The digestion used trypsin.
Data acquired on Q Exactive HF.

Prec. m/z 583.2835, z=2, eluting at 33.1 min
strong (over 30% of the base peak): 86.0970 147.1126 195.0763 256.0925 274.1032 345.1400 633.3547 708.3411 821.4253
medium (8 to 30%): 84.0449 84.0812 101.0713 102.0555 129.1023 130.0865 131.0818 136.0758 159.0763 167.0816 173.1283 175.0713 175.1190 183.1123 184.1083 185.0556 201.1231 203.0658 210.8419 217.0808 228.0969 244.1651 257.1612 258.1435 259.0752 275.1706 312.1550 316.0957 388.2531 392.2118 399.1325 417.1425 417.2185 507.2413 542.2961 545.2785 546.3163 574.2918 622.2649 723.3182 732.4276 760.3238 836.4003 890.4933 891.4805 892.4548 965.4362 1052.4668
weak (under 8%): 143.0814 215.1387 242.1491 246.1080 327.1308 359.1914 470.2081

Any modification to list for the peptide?
No, nothing to report.

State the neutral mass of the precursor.
1164.552 Da, found by subtracting 1.00728 from the m/z and multiplying the difference by 2.

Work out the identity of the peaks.
86.10 → imm. L/I
708.34 → y6
256.09 → b3-H2O
274.10 → b3
345.14 → b4
821.43 → y7
185.06 → b2-H2O
101.07 → imm. Q
417.22 → y4
545.28 → y5
84.04 → imm. Q-NH3
892.45 → y8
136.08 → imm. Y
175.12 → y1
203.07 → b2
159.08 → SA internal
131.08 → SA-CO internal
175.07 → a2
246.11 → a3
327.13 → b4-H2O
143.08 → AA internal

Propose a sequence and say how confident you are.
DSAAIYQGQGR 0.99

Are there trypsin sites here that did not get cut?
Zero.

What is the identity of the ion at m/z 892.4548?
The ion observed at m/z 892.4548 is y8. It represents the last 8 residues (AIYQGQGR), charge 1+.